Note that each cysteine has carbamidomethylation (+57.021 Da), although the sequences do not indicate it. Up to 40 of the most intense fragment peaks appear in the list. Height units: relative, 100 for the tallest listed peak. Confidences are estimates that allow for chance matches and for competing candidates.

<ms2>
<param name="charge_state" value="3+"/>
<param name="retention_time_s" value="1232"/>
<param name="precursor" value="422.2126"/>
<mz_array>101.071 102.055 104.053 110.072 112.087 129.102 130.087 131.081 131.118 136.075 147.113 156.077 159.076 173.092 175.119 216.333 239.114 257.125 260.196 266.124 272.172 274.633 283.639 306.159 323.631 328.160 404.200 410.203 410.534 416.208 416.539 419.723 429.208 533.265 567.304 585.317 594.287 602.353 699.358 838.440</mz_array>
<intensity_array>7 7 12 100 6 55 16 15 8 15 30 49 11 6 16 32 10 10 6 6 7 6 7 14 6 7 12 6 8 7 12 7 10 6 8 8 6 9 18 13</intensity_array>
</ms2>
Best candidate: RPIMSNHTATH [firm]
Calculated monoisotopic mass: 1263.6142 Da | Mass error: +1.4 ppm | Explained intensity: 50% | Cleavages seen: 6 of 10 | From protein: Alanine--tRNA ligase, cytoplasmic (AARS1, P49588) | Protein positions: 599-609 | Peptide ends: one end was not made by the enzyme | Residues whose order the peaks leave open: R1-S5
Matched peaks:
- immonium H, 110.072
- y1, 156.077
- b6, 699.358
- b3-H2O^2, 175.119
- precursor-NH3^3, 416.539
- immonium M, 104.053
- y4, 429.208
- y2-H2O, 239.114
- y2, 257.125
- b5-H2O, 567.304
- b5, 585.317
- y3, 328.160
- precursor-H2O^3, 416.208
- y5^2, 283.639
- internal TA, 173.092
- y5-H2O^2, 274.633
- b7-NH3^2, 410.203
- immonium R-NH3, 112.087

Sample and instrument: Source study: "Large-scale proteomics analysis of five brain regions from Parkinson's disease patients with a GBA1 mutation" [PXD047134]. Taxonomy: Homo sapiens. The sample: material: brain tissue; clinical group: control. Digest: trypsin. Acquisition details: instrument Q Exactive HF, fragmentation HCD.